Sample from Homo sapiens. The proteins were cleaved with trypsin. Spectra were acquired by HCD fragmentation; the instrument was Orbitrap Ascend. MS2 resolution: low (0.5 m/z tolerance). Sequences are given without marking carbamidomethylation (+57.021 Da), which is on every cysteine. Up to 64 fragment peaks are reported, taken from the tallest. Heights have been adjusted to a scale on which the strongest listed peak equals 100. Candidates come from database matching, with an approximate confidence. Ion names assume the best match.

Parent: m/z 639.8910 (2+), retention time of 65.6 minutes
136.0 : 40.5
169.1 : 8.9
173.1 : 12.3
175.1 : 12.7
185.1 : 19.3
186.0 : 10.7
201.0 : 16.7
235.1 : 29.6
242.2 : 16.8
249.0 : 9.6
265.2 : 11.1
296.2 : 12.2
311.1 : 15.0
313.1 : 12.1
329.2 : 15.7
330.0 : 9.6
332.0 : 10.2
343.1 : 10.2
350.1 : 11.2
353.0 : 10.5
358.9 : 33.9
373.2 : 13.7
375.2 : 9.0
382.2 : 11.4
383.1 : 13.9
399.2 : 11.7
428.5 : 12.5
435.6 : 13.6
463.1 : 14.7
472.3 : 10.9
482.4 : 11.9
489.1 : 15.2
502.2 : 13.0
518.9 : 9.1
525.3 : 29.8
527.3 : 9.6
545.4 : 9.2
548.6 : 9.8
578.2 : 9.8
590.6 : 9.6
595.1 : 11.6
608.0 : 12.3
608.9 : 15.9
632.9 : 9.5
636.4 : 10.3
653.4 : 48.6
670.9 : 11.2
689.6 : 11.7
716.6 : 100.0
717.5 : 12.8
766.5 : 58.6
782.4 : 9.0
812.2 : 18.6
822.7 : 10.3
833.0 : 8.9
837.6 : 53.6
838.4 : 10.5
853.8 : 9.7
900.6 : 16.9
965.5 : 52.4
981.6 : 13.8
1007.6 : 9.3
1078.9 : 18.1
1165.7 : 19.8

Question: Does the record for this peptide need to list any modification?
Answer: Yes. On the peptide: a heavy SILAC label on R11.

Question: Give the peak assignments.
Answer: {"y1 +R(+10)": 185.1, "y4 +QLV": 525.3, "y5 +Q": 653.4, "y6 +I": 766.5, "y7 +A": 837.6, "y8 +Q": 965.5, "y10 +SL": 1165.7, "b2 +IS": 201.0, "y5-NH3": 636.4, "b3-H2O": 296.2, "a2": 173.1, "y7 M+1": 838.4}

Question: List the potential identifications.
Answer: ISLQAIQQLVR(+10) (0.99)

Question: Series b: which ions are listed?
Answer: b2.

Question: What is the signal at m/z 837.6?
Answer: That peak, m/z 837.6, is y7: the last 7 residues (AIQQLVR), charge 1+.

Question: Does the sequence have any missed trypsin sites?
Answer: No missed sites.